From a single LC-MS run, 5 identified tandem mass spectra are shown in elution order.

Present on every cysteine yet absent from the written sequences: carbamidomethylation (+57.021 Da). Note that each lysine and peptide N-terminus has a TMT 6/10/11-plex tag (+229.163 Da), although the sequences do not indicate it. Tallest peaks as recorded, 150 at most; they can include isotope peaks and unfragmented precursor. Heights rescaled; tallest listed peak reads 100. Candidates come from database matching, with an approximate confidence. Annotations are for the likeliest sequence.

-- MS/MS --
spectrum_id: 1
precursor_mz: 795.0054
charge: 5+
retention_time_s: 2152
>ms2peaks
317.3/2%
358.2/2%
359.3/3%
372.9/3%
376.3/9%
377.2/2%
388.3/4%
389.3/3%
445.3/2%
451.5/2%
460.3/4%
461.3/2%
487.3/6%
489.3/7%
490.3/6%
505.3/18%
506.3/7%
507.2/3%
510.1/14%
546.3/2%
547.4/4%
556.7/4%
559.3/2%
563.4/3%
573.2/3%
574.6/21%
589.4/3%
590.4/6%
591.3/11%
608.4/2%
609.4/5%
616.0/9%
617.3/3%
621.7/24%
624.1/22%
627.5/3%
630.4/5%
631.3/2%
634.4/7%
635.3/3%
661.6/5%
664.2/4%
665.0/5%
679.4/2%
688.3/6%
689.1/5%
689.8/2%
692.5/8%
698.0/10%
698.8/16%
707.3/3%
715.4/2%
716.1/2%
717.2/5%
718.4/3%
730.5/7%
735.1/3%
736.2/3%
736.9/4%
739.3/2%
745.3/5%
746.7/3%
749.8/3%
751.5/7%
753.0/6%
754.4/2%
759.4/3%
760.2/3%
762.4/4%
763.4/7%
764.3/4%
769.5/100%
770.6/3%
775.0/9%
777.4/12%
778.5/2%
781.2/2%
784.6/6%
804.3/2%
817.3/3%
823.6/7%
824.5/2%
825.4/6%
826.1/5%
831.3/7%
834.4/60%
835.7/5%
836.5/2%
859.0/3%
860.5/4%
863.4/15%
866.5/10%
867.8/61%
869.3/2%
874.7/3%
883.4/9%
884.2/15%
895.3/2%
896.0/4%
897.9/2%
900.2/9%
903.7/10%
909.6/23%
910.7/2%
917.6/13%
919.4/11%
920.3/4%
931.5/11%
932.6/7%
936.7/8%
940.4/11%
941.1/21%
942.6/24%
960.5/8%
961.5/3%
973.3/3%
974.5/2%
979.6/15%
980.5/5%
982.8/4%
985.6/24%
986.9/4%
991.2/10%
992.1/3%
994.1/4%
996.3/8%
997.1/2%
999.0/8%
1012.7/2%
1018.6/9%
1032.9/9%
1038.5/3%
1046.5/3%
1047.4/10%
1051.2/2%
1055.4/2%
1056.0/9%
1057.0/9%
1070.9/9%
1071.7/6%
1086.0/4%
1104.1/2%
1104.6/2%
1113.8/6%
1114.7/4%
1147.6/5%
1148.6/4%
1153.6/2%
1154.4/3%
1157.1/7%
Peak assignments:
y10(2+) 834.4
y2 505.3
b13(2+) 931.5
b7 919.4
y13(2+) 991.2
y16(3+) 866.5
y1 376.3
b8 1018.6
y14(2+) 1056.0
y6-18 or b20(3+) 960.5
y3 634.4
y2 M+1 506.3
b9 1147.6
b4 630.4
b7 M+1 920.3
y4 762.4
b9 M+1 1148.6
y3 M+1 635.3
b3 559.3
b4 M+1 631.3
b2 445.3
y1 M+1 377.2
Best hit: QSNASSDVEVEEKETNVSKEDTDQEEK, 99%
Modifications: only the fixed ones | Theoretical neutral mass: 3969.9950 Da | Share of listed intensity explained: 18%

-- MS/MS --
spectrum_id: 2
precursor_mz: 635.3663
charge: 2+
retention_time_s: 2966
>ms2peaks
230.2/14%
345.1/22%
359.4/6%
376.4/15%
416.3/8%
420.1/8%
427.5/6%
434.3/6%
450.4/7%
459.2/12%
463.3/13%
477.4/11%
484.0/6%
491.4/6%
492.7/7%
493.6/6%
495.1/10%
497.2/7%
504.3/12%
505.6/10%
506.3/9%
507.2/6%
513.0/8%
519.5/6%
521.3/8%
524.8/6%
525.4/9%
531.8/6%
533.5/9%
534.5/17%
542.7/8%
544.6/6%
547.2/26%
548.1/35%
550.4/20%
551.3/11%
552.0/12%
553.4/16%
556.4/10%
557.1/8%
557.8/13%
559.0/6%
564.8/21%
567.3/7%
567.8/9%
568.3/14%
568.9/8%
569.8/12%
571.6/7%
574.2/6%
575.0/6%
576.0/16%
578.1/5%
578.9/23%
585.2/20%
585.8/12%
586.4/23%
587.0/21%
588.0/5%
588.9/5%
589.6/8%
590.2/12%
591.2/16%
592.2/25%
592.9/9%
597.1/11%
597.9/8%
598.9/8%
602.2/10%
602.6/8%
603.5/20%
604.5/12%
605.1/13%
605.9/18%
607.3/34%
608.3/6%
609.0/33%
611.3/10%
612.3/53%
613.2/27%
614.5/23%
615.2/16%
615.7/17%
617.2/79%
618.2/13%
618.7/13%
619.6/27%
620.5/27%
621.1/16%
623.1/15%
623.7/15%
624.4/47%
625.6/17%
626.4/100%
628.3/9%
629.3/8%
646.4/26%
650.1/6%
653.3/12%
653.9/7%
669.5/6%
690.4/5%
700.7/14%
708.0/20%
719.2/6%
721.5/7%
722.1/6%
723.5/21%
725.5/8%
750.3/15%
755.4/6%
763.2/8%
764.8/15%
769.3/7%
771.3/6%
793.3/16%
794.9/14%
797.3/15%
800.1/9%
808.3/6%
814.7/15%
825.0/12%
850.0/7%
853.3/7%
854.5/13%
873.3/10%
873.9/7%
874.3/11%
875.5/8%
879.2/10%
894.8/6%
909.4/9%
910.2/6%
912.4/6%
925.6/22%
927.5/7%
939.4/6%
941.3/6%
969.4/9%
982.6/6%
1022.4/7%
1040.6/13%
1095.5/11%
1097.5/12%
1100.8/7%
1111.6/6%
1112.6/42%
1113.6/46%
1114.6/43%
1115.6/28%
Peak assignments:
precursor-18(2+) 626.4
y3 624.4
b4 646.4
y6 925.6
y4 723.5
y3 M+1 625.6
b5 793.3
y1 376.4
y5 854.5
y2 477.4
b2 416.3
Best hit: DAMVFTK, 98%
Modifications: only the fixed ones | Theoretical neutral mass: 1268.7204 Da | Share of listed intensity explained: 14%

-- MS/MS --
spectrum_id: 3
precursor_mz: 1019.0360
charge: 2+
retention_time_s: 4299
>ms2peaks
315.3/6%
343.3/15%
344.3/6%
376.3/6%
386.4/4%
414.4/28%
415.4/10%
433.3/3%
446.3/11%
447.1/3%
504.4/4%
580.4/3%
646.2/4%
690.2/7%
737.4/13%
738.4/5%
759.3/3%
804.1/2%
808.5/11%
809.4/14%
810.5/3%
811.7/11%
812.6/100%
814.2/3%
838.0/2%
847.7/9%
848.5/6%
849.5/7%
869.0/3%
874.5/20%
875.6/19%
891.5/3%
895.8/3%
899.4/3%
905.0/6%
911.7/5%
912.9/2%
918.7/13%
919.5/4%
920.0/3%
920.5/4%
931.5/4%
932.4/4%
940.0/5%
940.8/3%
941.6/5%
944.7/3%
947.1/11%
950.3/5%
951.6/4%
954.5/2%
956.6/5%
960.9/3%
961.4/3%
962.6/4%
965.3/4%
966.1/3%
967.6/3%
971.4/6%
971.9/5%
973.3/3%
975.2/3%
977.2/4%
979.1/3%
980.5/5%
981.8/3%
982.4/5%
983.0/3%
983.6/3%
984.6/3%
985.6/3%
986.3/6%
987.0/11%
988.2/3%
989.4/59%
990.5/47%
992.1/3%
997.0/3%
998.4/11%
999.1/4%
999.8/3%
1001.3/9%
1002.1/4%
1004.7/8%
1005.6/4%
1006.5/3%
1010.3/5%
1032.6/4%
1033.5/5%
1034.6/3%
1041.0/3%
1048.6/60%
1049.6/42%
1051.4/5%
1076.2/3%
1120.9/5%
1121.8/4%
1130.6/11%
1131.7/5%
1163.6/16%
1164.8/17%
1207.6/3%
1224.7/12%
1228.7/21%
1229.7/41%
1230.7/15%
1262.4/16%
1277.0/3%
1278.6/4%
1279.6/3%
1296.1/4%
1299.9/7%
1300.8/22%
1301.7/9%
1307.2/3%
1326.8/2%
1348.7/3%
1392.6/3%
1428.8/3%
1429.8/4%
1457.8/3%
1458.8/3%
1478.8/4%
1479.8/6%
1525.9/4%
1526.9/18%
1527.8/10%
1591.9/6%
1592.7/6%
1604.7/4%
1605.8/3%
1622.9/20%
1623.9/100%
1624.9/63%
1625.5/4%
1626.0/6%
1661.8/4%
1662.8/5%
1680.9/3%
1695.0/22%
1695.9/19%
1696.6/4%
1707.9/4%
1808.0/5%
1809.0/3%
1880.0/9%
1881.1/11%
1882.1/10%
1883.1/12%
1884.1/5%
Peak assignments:
y6 1048.6
b7 989.4
b7 M+1 990.5
y6 M+1 1049.6
b6 874.5
y7 1163.6
b2 446.3
y11 1591.9
y11 M+1 1592.7
y1 376.3
b12 M+1 1662.8
y8 1278.6
y10 1478.8
y5 951.6
b4 646.2
b12 1661.8
y2 504.4
y8 M+1 1279.6
b5 759.3
b2 M+1 447.1
Best hit: TDISLDDPNFWQK, 90%
Modifications: only the fixed ones | Theoretical neutral mass: 2036.0621 Da | Share of listed intensity explained: 22%

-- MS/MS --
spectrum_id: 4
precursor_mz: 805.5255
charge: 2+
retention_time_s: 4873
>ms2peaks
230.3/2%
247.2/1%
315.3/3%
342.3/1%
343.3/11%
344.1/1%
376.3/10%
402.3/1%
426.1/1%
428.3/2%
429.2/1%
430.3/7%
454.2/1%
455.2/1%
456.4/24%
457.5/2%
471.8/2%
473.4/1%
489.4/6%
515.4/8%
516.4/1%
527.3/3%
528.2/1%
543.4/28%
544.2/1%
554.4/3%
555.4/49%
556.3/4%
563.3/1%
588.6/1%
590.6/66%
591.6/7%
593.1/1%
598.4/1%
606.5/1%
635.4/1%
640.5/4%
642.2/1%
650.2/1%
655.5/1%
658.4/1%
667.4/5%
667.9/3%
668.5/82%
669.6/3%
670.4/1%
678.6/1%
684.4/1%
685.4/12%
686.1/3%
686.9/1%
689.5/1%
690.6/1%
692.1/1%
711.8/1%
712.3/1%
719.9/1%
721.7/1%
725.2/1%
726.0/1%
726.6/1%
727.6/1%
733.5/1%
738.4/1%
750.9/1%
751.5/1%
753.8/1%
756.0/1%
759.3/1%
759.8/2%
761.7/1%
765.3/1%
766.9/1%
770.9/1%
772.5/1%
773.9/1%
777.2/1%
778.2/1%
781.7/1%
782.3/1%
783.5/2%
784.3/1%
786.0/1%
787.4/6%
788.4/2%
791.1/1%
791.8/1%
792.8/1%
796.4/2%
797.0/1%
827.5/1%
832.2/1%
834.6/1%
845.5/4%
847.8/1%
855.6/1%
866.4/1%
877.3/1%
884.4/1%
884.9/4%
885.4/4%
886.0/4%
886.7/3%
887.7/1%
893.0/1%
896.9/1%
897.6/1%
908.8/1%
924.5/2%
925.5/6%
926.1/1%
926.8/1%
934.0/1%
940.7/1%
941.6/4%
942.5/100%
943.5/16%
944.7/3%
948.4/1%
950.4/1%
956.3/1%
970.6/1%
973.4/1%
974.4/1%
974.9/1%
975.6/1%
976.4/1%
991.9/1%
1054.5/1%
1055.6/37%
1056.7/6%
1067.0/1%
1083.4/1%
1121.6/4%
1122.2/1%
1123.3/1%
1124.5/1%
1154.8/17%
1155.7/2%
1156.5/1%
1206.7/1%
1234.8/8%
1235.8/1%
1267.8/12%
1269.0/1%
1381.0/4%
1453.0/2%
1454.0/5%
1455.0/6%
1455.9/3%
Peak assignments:
y6 942.5
b4 668.5
b3 555.4
y7 1055.6
b2 456.4
y8 1154.8
y6 M+1 943.5
y4 685.4
y9 1267.8
b1 343.3
y1 376.3
b9 1234.8
y2 489.4
y7 M+1 1056.7
y4-18 667.4
b8 1121.6
b3 M+1 556.3
a4 640.5
y5 845.5
b4 M+1 669.6
a3 527.3
a1 315.3
b2 M+1 457.5
y8 M+1 1155.7
y9 M+1 1269.0
b9 M+1 1235.8
Best hit: LLVLPCPVIK, 99%
Modifications: only the fixed ones | Theoretical neutral mass: 1609.0407 Da | Share of listed intensity explained: 61%

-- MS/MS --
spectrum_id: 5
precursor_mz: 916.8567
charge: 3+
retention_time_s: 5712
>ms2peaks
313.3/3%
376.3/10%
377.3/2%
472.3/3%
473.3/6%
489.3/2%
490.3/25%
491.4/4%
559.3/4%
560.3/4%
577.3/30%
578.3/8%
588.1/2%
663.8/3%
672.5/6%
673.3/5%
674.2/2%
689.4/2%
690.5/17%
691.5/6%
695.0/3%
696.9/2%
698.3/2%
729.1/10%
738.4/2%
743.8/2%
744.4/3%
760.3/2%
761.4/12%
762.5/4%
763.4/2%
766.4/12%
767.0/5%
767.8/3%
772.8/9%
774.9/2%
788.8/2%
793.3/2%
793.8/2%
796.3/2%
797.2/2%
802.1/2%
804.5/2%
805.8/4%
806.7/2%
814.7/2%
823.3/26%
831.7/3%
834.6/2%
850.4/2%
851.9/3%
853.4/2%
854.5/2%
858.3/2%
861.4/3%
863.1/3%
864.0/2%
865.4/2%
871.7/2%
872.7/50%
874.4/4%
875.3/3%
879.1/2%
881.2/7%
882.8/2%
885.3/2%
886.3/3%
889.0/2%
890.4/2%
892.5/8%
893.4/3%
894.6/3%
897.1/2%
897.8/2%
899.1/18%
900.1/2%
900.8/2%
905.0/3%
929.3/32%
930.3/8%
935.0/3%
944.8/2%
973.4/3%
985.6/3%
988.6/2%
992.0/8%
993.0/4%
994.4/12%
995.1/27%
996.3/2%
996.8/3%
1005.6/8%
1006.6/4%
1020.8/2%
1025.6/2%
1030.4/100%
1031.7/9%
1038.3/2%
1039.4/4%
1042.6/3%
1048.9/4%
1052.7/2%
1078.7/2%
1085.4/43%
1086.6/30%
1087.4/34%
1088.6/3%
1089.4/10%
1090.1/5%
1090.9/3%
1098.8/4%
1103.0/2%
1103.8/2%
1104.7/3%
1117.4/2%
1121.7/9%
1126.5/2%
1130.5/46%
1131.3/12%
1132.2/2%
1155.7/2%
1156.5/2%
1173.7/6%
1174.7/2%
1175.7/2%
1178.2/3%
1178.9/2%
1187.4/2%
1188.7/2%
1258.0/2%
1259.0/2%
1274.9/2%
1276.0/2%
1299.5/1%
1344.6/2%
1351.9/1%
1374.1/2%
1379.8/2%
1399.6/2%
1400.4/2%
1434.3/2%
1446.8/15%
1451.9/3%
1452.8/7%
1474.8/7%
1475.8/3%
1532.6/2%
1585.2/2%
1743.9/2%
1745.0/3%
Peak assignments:
b18(2+) 1030.4
b15(2+) 872.7
b20(2+) 1130.5
b16(2+) 929.3
y3 577.3
b14(2+) 823.3
y2 490.3
y4 690.5
a12 1446.8
b13(2+) 766.4
y5 761.4
b17(2+) 994.4
b12-18(2+) 729.1
y1 376.3
y6 892.5
y3 M+1 578.3
y7 1005.6
b12 1474.8
y4 M+1 691.5
b9 1173.7
y2-17 473.3
y2 M+1 491.4
y5 M+1 762.5
y7 M+1 1006.6
y8 1104.7
b7 973.4
b12 M+1 1475.8
y6 M+1 893.4
b8-18 1042.6
b9 M+1 1174.7
y1 M+1 377.3
Best hit: ETQAINSSLSTLGLVIMALSNK, 99%
Modifications: only the fixed ones | Theoretical neutral mass: 2747.5509 Da | Share of listed intensity explained: 50%

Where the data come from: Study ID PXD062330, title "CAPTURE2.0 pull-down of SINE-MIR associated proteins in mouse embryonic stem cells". Sample organism: Mus musculus. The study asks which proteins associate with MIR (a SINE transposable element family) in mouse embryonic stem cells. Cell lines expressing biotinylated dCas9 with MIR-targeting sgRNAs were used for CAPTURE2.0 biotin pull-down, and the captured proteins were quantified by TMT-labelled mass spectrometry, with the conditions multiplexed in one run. Digestion of the proteins employed trypsin. Instrument: Orbitrap Eclipse; fragmentation: CID. Fragment masses are of low resolution, good to about 0.5 m/z.